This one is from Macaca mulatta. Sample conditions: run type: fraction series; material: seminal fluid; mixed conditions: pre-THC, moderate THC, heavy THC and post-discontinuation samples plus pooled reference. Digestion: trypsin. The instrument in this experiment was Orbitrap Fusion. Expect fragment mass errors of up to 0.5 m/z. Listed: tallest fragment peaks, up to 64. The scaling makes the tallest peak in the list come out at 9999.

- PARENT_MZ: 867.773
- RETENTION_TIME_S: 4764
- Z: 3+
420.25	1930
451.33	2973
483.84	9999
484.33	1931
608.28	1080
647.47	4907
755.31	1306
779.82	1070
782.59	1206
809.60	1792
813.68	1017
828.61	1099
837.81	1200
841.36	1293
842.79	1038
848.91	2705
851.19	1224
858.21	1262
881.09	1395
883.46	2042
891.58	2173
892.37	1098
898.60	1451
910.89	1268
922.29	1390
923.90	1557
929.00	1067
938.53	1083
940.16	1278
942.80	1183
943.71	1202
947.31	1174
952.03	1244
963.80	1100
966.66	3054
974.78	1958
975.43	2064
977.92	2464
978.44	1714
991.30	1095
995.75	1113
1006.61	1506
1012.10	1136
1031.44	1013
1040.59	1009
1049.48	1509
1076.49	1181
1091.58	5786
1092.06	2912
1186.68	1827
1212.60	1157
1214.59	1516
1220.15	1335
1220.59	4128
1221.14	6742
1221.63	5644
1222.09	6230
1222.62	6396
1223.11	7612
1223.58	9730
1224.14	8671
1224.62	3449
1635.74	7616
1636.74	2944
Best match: [TMTpro]-DMGFQYSC[Carbamidomethyl]INDYRPVK[TMTpro]
Confidence in the match: 90%
Modified residues: a TMTpro tag on the N-terminus, carbamidomethylation on C8 and a TMTpro tag on K16; Matched intensity: 31%; Cleavages seen: 7 of 15; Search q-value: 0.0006; Measured neutral mass: 2600.297 Da
Fragment annotation:
y5²⁺ 483.84
b11 1635.74
y15²⁺ 1091.58
y3 647.47
y5 966.66
y1 451.33
b11+i 1636.74
b13²⁺ 977.92
b5 883.46
b1 420.25
b11-H2O²⁺ 809.60
y12²⁺ 923.90
b4 755.31
b15²⁺ 1076.49
b3 608.28